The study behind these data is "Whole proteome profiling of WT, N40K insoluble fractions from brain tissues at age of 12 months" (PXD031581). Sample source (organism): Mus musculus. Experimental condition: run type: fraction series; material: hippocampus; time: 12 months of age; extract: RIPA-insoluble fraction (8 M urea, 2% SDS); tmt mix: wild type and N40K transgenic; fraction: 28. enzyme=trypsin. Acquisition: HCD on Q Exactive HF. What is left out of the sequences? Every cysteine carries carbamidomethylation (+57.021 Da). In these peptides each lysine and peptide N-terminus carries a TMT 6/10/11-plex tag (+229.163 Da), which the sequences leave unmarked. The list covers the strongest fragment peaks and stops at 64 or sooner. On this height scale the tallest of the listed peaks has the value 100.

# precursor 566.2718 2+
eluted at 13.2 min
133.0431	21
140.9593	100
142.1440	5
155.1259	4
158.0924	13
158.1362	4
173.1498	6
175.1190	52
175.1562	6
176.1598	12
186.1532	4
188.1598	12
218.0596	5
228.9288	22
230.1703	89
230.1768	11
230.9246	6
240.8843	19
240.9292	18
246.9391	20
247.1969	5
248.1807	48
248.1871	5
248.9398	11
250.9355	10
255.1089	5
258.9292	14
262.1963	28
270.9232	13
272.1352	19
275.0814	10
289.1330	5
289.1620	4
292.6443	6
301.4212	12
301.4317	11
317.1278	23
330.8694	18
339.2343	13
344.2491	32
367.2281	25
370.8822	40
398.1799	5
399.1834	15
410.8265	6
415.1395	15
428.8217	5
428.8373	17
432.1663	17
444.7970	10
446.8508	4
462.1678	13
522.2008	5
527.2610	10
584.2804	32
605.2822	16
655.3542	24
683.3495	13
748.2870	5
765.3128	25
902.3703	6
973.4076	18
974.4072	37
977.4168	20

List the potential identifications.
{"HCGVCNR": "99%"}

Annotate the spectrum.
175.1190	y(1)
289.1620	y(2)
605.2822	y(5)
765.3128	y(6)
367.2281	b(1)
527.2610	b(2)
584.2804	b(3)
683.3495	b(4)
158.0924	y(1)-NH3
272.1352	y(2)-NH3
432.1663	y(3)-NH3
748.2870	y(6)-NH3
339.2343	a(1)
655.3542	a(4)
317.1278	internal CGV
133.0431	imm. C(cam)
230.1703	tag ion

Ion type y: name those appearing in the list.
y1, y2, y5 and y6.

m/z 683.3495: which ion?
The peak at m/z 683.3495 comes from b(4), that is, the first 4 residues (HCGV), charge 1+.

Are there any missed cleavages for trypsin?
No.